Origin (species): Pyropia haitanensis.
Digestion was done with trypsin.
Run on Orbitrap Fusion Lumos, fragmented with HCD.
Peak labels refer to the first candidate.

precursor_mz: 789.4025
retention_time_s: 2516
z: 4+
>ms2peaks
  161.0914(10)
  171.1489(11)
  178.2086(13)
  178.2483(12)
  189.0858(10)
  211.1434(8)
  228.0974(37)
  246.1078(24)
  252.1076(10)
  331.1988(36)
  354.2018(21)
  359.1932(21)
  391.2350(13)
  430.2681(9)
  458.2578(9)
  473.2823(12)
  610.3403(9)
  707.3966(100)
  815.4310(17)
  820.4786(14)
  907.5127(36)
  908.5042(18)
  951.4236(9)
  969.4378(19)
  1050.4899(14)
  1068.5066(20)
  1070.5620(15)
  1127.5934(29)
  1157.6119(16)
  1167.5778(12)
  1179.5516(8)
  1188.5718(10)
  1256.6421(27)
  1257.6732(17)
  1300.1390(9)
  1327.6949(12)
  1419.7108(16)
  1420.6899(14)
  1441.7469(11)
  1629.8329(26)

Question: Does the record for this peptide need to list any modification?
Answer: The answer is no.

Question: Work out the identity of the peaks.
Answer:
  473.2823 y4
  610.3403 y5
  707.3966 y6
  354.2018 y6²⁺
  820.4786 y7
  907.5127 y8
  1070.5620 y9
  1127.5934 y10
  1256.6421 y11
  1419.7108 y12
  1629.8329 y14
  815.4310 y14²⁺
  189.0858 b2
  246.1078 b3
  359.1932 b4
  458.2578 b5
  1188.5718 b13
  228.0974 b3-H2O
  161.0914 a2
  331.1988 a4
  430.2681 a5
  211.1434 int(PI)

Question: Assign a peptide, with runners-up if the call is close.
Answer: TSGIVVDSGDGVTHTVPIYEGYSLPHAVQR [0.99]